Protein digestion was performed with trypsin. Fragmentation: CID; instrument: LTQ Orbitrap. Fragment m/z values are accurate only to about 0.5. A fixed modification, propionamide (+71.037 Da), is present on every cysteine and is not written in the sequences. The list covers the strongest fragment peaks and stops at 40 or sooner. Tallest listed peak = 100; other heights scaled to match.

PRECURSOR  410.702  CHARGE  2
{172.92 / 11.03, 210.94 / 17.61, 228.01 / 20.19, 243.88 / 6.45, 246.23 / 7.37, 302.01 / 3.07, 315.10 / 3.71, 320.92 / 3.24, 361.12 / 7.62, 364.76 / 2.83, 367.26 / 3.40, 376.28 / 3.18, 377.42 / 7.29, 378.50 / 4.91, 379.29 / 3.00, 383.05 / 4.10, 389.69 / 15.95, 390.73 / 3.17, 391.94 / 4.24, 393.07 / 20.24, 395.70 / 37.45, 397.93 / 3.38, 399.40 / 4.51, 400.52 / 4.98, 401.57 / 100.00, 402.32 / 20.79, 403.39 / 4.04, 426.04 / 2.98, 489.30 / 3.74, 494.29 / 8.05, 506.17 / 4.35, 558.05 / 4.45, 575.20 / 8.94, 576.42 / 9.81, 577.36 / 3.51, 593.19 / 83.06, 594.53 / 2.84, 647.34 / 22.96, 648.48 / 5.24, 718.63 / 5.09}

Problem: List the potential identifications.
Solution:
1) VQSMEAR (95%)

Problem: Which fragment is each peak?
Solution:
- b2-NH3+, 210.94
- b2+, 228.01
- y2+, 246.23
- b3+, 315.10
- y6++, 361.12
- parent-H2O++, 401.57
- y4+, 506.17
- b5+, 575.20
- y5+, 593.19